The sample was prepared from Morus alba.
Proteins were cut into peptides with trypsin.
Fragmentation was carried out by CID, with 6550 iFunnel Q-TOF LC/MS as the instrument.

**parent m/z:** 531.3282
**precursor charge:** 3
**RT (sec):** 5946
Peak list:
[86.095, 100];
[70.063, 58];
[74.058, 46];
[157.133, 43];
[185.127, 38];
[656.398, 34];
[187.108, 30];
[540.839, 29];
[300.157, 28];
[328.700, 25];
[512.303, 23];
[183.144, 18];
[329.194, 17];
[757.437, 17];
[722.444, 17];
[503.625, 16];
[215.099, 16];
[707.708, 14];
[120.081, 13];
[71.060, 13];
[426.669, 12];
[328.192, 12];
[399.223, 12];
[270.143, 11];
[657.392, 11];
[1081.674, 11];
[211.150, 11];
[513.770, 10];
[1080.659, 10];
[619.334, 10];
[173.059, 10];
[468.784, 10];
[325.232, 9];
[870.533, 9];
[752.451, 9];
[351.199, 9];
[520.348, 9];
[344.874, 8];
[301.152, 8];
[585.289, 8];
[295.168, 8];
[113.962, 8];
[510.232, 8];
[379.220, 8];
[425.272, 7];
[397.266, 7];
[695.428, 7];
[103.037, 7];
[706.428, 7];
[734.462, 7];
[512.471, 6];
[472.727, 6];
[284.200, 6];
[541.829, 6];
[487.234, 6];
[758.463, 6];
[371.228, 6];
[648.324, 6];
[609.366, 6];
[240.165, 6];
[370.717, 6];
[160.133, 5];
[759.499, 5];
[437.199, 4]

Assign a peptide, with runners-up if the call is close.
AIDVIPLLTPAVLEK
Match probability: 0.99

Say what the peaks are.
P immonium	70.063
T immonium	74.058
L/I immonium	86.095
a2	157.133
b2	185.127
int(TPA)	270.143
b3	300.157
y6++	328.700
y7-NH3++	370.717
y3-H2O	371.228
y7++	379.220
b4	399.223
b5	512.303
y10++	540.839
b6	609.366
y6	656.398
y13-H2O++	695.428
b7	722.444
y14-NH3++	752.451
y7	757.437
y8	870.533
y10	1080.659

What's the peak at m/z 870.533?
m/z 870.533 is labelled y8, which refers to the last 8 residues (LTPAVLEK), charge 1+.